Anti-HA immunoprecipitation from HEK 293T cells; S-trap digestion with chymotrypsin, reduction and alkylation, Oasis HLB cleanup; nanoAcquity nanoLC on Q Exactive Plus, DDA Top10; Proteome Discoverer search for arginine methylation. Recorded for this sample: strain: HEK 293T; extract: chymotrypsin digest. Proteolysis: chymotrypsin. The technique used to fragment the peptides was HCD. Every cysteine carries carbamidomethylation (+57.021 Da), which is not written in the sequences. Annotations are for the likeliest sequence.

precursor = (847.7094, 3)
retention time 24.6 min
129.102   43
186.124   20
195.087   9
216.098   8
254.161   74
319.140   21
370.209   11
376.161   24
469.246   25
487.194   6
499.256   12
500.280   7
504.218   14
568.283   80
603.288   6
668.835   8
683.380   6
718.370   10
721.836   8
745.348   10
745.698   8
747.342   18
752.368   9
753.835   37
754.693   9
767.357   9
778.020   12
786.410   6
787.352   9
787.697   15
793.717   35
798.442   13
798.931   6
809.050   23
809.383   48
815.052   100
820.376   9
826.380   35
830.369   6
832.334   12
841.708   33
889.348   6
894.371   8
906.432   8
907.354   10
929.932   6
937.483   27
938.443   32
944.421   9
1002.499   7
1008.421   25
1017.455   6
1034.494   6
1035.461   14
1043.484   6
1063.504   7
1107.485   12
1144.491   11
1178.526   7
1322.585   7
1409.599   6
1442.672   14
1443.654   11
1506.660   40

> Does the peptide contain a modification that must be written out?
Yes, the peptide bears phosphorylation on S6 and oxidation on M18.

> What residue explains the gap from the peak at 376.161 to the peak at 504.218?
The two peaks differ by 128.057; this matches glutamine (Q), residue mass 128.059.

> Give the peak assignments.
815.052 (prec-H3PO4+++), 568.283 (b6-H3PO4), 254.161 (b2), 809.383 (b9-H3PO4), 1506.660 (y15), 753.835 (y15++), 826.380 (prec-CH4SO+++), 841.708 (prec-H2O+++), 938.443 (y19++), 937.483 (b10-H3PO4), 469.246 (b10-H3PO4++), 1008.421 (y9), 376.161 (y3), 319.140 (y2), 186.124 (GK internal), 747.342 (y7), 1442.672 (y15-CH4SO), 1035.461 (b10), 504.218 (y4), 499.256 (b5), 1107.485 (y10), 832.334 (b8-H2O), 1144.491 (y23++), 370.209 (PSGK internal), 718.370 (b16-H3PO4++), 907.354 (b9), 944.421 (y9-CH4SO), 752.368 (b8-H3PO4), 195.087 (GH internal), 767.357 (b16++), 906.432 (y19-CH4SO++), 721.836 (y15-CH4SO++), 894.371 (y8), 668.835 (b15-H3PO4++), 216.098 (GSA internal), 1322.585 (y13), 1178.526 (y11), 889.348 (b9-H2O), 1409.599 (y14), 929.932 (y19-NH3++), 1043.484 (y10-CH4SO), 1034.494 (b22-H3PO4++), 603.288 (y5), 487.194 (y4-NH3), 1017.455 (b10-H2O)

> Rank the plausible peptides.
  RPSSAS(ph)PSGKPSGSAVNM(ox)GSVQGHY (firm, 98%)

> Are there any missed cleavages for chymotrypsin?
Zero.